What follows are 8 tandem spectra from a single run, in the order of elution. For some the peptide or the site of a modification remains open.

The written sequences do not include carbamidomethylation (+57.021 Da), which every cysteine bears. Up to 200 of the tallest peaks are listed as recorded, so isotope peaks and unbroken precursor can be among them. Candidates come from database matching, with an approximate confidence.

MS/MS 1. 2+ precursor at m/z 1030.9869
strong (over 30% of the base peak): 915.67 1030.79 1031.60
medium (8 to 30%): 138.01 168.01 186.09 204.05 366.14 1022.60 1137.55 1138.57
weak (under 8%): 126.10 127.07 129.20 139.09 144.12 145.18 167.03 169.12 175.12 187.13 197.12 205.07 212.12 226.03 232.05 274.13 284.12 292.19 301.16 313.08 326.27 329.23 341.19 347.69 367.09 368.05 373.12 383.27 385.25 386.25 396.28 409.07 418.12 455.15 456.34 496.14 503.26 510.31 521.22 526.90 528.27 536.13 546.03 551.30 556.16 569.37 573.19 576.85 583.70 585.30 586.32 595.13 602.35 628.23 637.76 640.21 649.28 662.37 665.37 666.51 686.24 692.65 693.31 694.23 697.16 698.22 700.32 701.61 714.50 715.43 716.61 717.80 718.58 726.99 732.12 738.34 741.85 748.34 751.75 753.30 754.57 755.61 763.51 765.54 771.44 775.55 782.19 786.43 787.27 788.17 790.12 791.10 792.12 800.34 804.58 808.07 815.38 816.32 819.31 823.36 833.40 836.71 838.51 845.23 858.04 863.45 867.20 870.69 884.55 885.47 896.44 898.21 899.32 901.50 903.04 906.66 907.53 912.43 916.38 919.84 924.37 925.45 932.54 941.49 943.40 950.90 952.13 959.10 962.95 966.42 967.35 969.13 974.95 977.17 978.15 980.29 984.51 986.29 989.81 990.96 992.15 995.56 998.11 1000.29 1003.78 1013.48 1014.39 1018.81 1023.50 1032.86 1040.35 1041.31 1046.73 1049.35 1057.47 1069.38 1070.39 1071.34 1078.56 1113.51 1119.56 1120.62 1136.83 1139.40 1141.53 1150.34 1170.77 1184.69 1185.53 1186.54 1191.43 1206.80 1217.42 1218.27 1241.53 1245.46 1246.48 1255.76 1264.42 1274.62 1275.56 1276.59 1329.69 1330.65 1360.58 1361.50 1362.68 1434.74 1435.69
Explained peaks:
- 175.12: y1
- 204.05: a2
- 232.05: b2
- 301.16: a3
- 385.25: y3
- 456.34: y4
- 585.30: y5
- 586.32: y5 13C
- 700.32: y6
- 787.27: b7
- 788.17: b7 13C
- 815.38: y7
- 816.32: y7 13C
- 906.66: y16-H2O++
- 915.67: y16++
- 924.37: b8
- 943.40: y8
- 1119.56: y10-H2O
- 1137.55: y10
- 1138.57: y10 13C
- 1246.48: b11
- 1274.62: y11
- 1361.50: b12
- 1362.68: b12 13C
- 1434.74: y12
- 1435.69: y12 13C
Possible peptides:
1. CAPGLQCHPPKDDEAPLR, secure
Elemental formula: C86H137N27O28S2 | Calculated mass: 2059.9568 Da | Order not fixed by the main ion series: C1-A2, P3-Q6, P16-L17

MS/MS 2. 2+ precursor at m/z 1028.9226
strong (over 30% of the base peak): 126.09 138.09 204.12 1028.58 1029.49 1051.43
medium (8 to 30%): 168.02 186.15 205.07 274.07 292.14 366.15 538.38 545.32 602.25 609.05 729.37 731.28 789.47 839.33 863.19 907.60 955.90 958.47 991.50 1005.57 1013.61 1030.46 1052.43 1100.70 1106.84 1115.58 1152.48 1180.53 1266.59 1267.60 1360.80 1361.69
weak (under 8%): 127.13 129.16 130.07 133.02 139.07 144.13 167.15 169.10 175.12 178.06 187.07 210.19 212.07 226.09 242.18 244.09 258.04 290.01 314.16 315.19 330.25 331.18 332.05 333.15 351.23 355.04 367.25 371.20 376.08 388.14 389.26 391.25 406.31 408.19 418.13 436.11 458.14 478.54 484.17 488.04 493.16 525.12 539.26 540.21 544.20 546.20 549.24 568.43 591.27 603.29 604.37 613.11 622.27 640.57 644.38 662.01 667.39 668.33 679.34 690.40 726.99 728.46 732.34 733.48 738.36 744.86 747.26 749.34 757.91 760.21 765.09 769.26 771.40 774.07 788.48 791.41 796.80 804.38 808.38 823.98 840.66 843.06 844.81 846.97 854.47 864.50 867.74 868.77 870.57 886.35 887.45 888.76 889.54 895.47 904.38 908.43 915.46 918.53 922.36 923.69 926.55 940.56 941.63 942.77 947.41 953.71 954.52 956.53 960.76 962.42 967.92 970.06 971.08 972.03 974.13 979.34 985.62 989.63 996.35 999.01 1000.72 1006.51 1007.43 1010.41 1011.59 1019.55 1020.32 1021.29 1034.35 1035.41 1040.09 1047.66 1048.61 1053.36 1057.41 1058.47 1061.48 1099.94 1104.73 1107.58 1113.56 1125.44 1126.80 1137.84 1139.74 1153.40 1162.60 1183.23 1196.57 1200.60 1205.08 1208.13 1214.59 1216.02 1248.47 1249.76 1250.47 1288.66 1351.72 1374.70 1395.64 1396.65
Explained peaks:
- 314.16: b3-H2O
- 332.05: b3
- 391.25: y3
- 538.38: y4
- 539.26: y4 13C
- 549.24: b5
- 667.39: y5
- 738.36: y6
- 839.33: y7
- 954.52: y8
- 1051.43: y9
- 1052.43: y9 13C
- 1152.48: y10
- 1153.40: y10 13C
- 1266.59: y11
- 1267.60: y11 13C
- 1395.64: y12
- 1396.65: y12 13C
Possible peptides:
1. TDDGCLENTPDTAEFSRE, probable
Elemental formula: C82H125N23O37S | Calculated mass: 2055.8327 Da | Order not fixed by the main ion series: T1-D3, G4-C5, S16-E18

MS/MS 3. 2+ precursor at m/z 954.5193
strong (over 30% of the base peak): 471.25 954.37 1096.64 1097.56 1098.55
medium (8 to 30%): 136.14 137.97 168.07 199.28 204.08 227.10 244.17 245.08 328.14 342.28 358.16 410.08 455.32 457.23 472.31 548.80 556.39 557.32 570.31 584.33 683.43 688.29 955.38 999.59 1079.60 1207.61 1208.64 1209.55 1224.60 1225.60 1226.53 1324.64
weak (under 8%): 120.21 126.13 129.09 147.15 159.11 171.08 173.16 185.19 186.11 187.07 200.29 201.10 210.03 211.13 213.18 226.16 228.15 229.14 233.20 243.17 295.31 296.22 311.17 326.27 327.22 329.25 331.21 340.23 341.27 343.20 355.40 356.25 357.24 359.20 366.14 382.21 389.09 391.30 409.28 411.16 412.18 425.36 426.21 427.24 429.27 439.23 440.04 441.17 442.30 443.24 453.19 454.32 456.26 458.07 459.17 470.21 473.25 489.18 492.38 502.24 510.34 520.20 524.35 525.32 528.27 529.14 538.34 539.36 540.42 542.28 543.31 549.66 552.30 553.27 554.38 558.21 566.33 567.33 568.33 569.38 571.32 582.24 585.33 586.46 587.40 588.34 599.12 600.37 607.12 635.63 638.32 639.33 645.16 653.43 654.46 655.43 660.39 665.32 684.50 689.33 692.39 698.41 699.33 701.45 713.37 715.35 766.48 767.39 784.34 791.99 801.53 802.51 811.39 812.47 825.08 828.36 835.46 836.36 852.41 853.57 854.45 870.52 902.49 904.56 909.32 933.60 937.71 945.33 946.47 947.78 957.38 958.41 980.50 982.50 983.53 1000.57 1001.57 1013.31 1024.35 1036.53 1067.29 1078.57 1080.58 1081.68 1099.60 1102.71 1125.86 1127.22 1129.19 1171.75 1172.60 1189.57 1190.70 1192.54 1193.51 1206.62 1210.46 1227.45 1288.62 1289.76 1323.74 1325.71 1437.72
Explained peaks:
- 129.09: y1-H2O
- 147.15: y1
- 199.28: a2
- 226.16: y2-H2O
- 227.10: b2 or y2-NH3
- 244.17: y2
- 328.14: a3
- 331.21: y3
- 356.25: b3
- 453.19: b4-H2O
- 459.17: y4
- 471.25: b4
- 472.31: b4 13C
- 548.80: y10++
- 556.39: a5
- 566.33: b5-H2O
- 570.31: y5-NH3
- 571.32: y5-NH3 13C
- 584.33: b5
- 585.33: b5 13C
- 655.43: a6
- 683.43: b6
- 684.50: b6 13C
- 688.29: y6
- 689.33: y6 13C
- 801.53: y7
- 902.49: y8
- 982.50: y9-NH3
- 999.59: y9
- 1000.57: y9 13C
- 1078.57: y10-H2O
- 1079.60: y10-NH3 or a10
- 1096.64: y10
- 1207.61: y11-H2O
- 1225.60: y11
- 1226.53: y11 13C
- 1324.64: y12
- 1325.71: y12 13C
Possible peptides:
1. LLEDLVQ[+0.9840]PPTITQQSPK, favoured
2. LLEDLVQPPTITQ[+0.9840]QSPK, outside chance
Too few site-determining ions to place the modification firmly.

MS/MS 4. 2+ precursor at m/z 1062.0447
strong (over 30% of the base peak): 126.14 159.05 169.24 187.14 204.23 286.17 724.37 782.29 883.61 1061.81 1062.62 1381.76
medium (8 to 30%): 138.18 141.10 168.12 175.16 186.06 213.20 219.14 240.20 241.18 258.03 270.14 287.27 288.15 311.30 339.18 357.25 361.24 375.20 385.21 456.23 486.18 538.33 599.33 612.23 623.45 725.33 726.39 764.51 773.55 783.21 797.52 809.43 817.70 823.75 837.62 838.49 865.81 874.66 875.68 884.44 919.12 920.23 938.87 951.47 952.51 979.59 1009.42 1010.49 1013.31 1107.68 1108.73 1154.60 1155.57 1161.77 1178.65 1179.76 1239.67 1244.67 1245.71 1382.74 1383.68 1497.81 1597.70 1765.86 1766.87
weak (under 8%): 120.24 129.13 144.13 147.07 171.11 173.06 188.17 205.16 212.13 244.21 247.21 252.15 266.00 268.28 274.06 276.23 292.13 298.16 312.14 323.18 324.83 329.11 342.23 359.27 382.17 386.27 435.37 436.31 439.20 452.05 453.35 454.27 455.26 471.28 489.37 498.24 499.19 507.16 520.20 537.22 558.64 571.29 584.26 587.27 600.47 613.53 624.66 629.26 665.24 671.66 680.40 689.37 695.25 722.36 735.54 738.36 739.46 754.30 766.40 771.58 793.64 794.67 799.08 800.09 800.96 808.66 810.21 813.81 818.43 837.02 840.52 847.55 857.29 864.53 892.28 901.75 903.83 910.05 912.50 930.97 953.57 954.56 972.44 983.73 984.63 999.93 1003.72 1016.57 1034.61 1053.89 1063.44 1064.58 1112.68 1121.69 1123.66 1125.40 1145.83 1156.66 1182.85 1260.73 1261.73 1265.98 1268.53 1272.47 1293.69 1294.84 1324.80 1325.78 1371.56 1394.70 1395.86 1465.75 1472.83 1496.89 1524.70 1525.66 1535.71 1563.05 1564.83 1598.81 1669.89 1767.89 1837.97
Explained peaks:
- 171.11: b2-H2O
- 175.16: y1
- 258.03: a3
- 268.28: b3-H2O
- 270.14: y2-H2O
- 286.17: b3
- 329.11: a4
- 339.18: b4-H2O
- 357.25: b4
- 571.29: a6
- 599.33: b6
- 629.26: y6
- 726.39: y7
- 883.61: y17++
- 919.12: y18++
- 951.47: y9
- 1013.31: b10
- 1034.61: y10-H2O
- 1268.53: b13
- 1564.83: b16
- 1765.86: y17
Possible peptides:
1. TSPAIESTPEGTPQPAGGRLR selected as M+1, uncertain
2. TSPAIESTPEGTPQ[+0.9840]PAGGRLR, outside chance
The extra dalton could be deamidation or an isotope peak.

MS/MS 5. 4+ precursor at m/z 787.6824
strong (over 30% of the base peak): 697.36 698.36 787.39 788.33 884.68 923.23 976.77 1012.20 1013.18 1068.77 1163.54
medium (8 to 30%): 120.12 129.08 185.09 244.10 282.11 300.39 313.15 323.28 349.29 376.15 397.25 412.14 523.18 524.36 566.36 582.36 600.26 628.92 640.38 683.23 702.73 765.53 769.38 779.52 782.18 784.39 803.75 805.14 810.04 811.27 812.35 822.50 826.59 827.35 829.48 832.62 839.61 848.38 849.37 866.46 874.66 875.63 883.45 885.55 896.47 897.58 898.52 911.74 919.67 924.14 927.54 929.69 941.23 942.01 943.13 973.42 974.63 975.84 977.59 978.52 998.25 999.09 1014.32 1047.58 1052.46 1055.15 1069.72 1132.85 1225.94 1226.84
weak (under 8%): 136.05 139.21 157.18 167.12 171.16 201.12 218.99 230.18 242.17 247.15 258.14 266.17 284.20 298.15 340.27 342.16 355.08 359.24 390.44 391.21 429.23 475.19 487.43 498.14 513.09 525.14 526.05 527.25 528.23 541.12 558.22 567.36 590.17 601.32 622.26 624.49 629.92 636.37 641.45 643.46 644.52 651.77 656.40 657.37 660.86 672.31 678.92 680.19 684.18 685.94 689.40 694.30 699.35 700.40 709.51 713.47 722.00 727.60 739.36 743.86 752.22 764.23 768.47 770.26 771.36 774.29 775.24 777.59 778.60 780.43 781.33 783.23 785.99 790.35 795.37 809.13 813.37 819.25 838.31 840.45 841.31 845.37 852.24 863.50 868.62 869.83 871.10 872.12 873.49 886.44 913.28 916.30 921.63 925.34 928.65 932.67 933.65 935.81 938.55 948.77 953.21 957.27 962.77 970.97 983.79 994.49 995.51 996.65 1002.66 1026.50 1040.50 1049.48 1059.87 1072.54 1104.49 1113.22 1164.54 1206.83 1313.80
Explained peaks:
- 120.12: imm F
- 185.09: a2
- 284.20: b3
- 349.29: y6++
- 397.25: b4
- 600.26: y5
- 624.49: b6
- 697.36: y6
- 698.36: y6 13C
- 739.36: b7
- 811.27: b15++
- 883.45: y8
- 884.68: b16++
- 941.23: b17++
- 976.77: b18++
- 1012.20: b19++
- 1068.77: b20++
- 1132.85: b21++
- 1225.94: b23++
Possible peptides:
1. VIALINDQRRAALEGFLAALQADPPQAER selected as M+1, secure
Elemental formula: C138H228N42O42 | Calculated mass: 3145.6996 Da | Order not fixed by the main ion series: V1-A3, I5-N6, Q8-G15, A22-D23, P25-R29

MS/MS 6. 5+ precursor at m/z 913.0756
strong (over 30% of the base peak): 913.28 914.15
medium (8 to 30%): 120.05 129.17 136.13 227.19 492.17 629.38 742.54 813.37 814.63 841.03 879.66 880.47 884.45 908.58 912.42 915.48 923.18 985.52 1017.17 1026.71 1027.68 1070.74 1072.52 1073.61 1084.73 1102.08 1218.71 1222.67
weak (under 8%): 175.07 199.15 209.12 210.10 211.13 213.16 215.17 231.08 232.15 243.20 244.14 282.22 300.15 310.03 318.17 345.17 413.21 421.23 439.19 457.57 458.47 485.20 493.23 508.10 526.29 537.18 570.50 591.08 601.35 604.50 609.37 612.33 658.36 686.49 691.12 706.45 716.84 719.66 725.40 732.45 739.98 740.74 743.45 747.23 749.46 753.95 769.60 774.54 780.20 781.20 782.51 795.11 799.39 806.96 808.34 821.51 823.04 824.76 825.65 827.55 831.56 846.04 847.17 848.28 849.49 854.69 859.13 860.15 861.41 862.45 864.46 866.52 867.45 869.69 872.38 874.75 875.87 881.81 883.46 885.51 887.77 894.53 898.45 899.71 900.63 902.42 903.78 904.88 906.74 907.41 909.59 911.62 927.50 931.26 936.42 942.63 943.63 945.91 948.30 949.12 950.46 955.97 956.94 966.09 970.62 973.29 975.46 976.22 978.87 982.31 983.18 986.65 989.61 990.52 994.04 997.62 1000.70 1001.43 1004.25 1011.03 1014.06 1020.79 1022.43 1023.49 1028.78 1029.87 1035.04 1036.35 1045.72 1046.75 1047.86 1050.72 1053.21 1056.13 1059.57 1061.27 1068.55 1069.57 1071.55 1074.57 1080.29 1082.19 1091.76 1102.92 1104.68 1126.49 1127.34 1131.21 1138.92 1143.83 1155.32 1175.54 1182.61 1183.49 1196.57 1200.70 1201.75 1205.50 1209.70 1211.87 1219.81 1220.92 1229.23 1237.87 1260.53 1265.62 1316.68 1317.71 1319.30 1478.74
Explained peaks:
- 120.05: imm F
- 136.13: imm Y
- 175.07: y1
- 227.19: b2
- 300.15: a3
- 345.17: y3
- 492.17: y4
- 629.38: y5
- 742.54: y6 or b13++
- 813.37: y7
- 902.42: b8
- 985.52: y9
- 986.65: y9 13C
- 1026.71: y27+++
- 1072.52: y10
- 1073.61: y10 13C
- 1102.08: y29+++
- 1126.49: b20++
- 1155.32: y20++
- 1200.70: y11
- 1319.30: y23++
- 1478.74: y13
Possible peptides:
1. EPTESTQ[+0.9840]QLNKPEVLEVTLNRPFLFAVYDQSATALHFLGR selected as M+1, favoured
2. EPTESTQQLNKPEVLEVTLNRPFLFAVYDQ[+0.9840]SATALHFLGR selected as M+1, outside chance

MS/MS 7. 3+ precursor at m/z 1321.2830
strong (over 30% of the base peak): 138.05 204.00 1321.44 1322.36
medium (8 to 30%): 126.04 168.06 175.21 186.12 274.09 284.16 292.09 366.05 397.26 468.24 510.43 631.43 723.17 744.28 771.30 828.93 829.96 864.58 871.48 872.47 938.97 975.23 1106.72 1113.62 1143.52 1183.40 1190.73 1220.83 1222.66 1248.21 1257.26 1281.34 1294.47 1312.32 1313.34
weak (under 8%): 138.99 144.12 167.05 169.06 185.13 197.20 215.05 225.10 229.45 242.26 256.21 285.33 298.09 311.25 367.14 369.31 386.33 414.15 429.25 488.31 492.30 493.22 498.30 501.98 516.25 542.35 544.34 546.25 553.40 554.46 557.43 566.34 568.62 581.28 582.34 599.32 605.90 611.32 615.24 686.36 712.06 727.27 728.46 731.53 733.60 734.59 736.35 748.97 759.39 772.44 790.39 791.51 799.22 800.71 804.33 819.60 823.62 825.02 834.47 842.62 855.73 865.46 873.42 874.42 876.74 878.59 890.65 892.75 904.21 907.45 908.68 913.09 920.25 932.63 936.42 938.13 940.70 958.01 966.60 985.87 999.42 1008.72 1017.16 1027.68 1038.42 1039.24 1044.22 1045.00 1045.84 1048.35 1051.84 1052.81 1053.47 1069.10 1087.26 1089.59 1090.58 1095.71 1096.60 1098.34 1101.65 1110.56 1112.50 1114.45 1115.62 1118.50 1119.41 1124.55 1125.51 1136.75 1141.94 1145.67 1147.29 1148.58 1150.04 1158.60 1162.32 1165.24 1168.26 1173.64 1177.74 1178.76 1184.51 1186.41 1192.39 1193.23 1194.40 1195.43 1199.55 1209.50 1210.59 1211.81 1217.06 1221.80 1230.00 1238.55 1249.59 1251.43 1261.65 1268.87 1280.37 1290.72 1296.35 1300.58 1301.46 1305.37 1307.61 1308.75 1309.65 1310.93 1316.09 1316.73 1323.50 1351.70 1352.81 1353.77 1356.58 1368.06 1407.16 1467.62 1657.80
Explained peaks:
- 175.21: y1
- 492.30: b4
- 631.43: y6
- 727.27: y7-NH3
- 744.28: y7
- 828.93: y15++
- 872.47: y8
- 873.42: y8 13C
- 907.45: b8
- 966.60: y18++
- 1017.16: y19++
- 1038.42: b9
- 1039.24: b9 13C
- 1044.22: b19++
- 1095.71: y10-H2O
- 1113.62: y10
- 1114.45: y10 13C
- 1125.51: b10
- 1238.55: b11
- 1248.21: y23++
- 1309.65: b24++
- 1351.70: b12
Possible peptides:
1. YRGDQDATMSILDISMMTGFAPDTDDLKQLANGVDR selected as M+1, favoured

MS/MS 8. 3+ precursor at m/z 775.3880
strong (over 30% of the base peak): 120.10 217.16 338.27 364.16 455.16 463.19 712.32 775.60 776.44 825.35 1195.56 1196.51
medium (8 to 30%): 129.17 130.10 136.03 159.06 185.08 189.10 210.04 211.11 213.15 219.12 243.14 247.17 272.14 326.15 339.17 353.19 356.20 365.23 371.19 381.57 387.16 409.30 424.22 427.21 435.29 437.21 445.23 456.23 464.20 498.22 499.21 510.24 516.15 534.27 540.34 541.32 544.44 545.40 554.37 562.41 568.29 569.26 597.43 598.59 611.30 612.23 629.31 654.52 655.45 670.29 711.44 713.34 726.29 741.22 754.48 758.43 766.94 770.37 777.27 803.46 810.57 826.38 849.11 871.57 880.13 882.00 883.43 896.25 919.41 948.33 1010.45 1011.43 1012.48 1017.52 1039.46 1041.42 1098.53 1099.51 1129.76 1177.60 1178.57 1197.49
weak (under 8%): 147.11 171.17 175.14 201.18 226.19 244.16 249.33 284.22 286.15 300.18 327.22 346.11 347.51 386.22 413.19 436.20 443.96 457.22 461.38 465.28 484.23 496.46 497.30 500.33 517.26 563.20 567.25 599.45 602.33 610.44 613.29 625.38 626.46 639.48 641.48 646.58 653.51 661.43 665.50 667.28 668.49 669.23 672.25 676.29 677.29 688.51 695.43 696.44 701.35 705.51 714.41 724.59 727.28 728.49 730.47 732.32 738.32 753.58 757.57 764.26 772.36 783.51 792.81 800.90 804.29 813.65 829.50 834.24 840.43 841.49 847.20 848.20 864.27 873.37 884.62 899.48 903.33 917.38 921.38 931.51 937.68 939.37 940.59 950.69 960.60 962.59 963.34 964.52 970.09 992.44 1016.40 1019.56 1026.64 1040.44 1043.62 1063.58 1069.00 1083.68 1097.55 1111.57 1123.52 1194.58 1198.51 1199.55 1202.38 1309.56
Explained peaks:
- 120.10: imm F
- 136.03: imm Y
- 159.06: imm W
- 175.14: y1
- 189.10: a2
- 217.16: b2
- 338.27: y2
- 346.11: b3-H2O
- 364.16: b3
- 365.23: b3 13C
- 413.19: y7++
- 445.23: b4-H2O
- 463.19: b4
- 510.24: y4
- 611.30: y5
- 712.32: y6
- 713.34: y6 13C
- 825.35: y7
- 826.38: y7 13C
- 882.00: y15++
- 931.51: y16++
- 1011.43: y8
- 1012.48: y8 13C
- 1016.40: b9
- 1098.53: y9
- 1195.56: y10
- 1196.51: y10 13C
Possible peptides:
1. SEFVVPDLELPSWLTTGN[+0.9840]YR, probable
Elemental formula: C107H158N24O34 | Calculated mass: 2323.1372 Da | Order not fixed by the main ion series: S1-E2, P6-E9, G17-N18

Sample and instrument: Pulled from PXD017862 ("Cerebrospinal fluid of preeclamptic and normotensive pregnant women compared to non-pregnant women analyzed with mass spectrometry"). Organism: Homo sapiens. The proteins had been digested by trypsin. Precursors were fragmented using HCD; instrument: Orbitrap Fusion Lumos. Fragment masses are of low resolution, good to about 0.5 m/z.